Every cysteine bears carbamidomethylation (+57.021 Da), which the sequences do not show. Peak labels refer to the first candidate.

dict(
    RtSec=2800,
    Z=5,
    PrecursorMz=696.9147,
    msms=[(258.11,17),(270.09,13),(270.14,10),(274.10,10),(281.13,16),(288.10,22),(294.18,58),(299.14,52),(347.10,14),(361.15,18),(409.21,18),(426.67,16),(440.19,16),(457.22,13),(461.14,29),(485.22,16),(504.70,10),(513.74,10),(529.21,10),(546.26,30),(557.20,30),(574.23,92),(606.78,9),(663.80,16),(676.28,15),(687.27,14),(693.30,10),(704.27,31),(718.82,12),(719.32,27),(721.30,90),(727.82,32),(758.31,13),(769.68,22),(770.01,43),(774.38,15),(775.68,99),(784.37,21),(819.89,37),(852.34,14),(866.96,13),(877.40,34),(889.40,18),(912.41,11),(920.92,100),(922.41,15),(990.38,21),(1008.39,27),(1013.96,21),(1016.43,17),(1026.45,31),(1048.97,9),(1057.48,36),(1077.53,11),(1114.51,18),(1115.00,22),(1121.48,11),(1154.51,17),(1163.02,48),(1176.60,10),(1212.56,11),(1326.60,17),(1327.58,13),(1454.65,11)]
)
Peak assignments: y2 +FK 294.18, y3 +D 409.21, y4 +H 546.26, y6 +EV 774.38, y7 +D 889.40, y8++ +H 513.74, y9 +W 1212.56, y9++ 606.78, y10 +N 1326.60, y10++ 663.80, y11 +Q 1454.65, y11++ 727.82, y12++ +I 784.37, y13++ +A 819.89, y14++ +D 877.40, y15++ +S 920.92, y16++ +W 1013.96, y17++ +S 1057.48, y18++ +N 1114.51, b3 +CGE 347.10, b4 +N 461.14, b5 +L 574.23, b6 +F 721.30, b7 +M 852.34, y11-H2O++ 718.82, y11-NH3++ 719.32, y15-NH3++ 912.41, y17-NH3++ 1048.97, b5-NH3 557.20, b6-NH3 704.27, b9-H2O 1008.39, b10-H2O 1121.48, precursor-NH3^5 693.30, int(SWS) 361.15
Proposed peptide: CGENLFMSSIP(ox)NSWSDAIQNWHDEVHDFK isolated at M+1
Probability: 70%
Could also be: CGENLFM(ox)SSIPNSWSDAIQNWHDEVHDFK isolated at M+1 - 15%; something unlisted - 15%
Neutral mass: 3479.537 Da (M+1 peak)

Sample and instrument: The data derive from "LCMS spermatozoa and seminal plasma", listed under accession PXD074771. Sampled organism(s): Equus caballus. Sample details: material: seminal plasma. Proteins were digested with trypsin. Measured on Q Exactive HF (HCD).